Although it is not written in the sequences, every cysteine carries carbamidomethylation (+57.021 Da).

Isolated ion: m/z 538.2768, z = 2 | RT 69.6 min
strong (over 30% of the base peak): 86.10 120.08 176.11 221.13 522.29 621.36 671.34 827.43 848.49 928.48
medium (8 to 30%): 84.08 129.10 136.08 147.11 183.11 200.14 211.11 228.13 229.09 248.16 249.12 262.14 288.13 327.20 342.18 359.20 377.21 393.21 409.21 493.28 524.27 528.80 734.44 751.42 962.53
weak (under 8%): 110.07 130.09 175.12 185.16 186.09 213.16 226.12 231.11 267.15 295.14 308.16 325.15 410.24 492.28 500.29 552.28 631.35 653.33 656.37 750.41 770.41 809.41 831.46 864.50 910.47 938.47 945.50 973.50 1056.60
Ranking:
1) FTGVFFETK (near certain, 99%)
Chemical formula: C53H74N10O14; Calculated mass: 1074.5386 Da; Mass error: +0.4 ppm; Share of listed intensity explained: 45%; Bonds covered: 8 of 8; Source protein: Transmembrane protein (TGME49_266090, A0A125YZ44); Location: 102-110; Species: Toxoplasma gondii; Observed mass: 1074.539 Da; Order not shown by the fragments: none
Peak labels: {"147.11": "y1", "248.16": "y2", "377.21": "y3", "524.27": "y4", "671.34": "y5", "770.41": "y6", "827.43": "y7", "928.48": "y8", "249.12": "b2", "552.28": "b5", "129.10": "y1-H2O", "130.09": "y1-NH3", "359.20": "y3-H2O", "653.33": "y5-H2O", "809.41": "y7-H2O", "910.47": "y8-H2O", "231.11": "b2-H2O", "288.13": "b3-H2O", "221.13": "a2", "267.15": "internal FF-CO", "295.14": "internal FF", "84.08": "imm K-NH3", "120.08": "imm F"}

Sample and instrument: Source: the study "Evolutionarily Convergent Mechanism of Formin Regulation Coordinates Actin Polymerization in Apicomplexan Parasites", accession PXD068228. Organism of origin: Toxoplasma gondii ME49. The peptides come from proteins digested with trypsin. Instrument: Orbitrap Eclipse.